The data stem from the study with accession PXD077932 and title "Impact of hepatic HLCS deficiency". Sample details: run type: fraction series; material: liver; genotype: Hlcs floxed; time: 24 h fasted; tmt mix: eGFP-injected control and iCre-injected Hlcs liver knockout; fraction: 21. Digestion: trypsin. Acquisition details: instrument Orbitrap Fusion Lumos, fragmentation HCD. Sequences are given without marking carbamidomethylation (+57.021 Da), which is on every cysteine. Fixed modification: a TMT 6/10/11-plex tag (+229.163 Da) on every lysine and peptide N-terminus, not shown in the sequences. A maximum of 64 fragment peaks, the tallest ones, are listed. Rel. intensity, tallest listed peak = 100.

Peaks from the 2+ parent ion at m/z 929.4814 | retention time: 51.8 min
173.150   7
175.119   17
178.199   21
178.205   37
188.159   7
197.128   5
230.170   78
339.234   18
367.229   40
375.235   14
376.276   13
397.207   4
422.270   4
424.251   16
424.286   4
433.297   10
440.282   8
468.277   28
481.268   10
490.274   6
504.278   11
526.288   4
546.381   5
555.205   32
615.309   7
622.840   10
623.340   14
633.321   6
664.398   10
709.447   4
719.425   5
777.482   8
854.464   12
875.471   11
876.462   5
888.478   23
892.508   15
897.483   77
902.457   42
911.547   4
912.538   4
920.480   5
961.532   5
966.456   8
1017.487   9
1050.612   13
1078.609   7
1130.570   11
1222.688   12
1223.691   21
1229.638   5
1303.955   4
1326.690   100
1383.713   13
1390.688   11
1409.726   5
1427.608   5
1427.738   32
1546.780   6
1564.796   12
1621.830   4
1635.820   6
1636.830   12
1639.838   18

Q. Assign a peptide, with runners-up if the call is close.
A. HTPVLDSVM(+15.99)EESLR
How sure: 0.99

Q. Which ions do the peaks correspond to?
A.
ion	m/z
y(1)	175.119
tag ion	230.170
a(1)	339.234
b(1)	367.229
y(3)	375.235
a(2)	440.282
b(2)	468.277
b(7)-H2O++	481.268
b(7)++	490.274
y(4)	504.278
y(5)-H2O	615.309
y(5)	633.321
b(4)	664.398
b(5)	777.482
b(6)	892.508
p-CH4SO++	897.483
y(8)-CH4SO	902.457
p-H2O++	920.480
b(7)-H2O	961.532
y(8)	966.456
y(9)-CH4SO	1017.487
a(8)	1050.612
b(8)	1078.609
y(10)-CH4SO	1130.570
y(11)-CH4SO	1229.638
y(12)-CH4SO	1326.690
y(12)	1390.688
y(13)-CH4SO	1427.738

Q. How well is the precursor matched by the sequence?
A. Theoretical m/z = 929.4825, thus error = -1.2 ppm.

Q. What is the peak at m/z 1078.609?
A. m/z 1078.609 represents b(8), namely the first 8 residues (HTPVLDSV), charge 1+.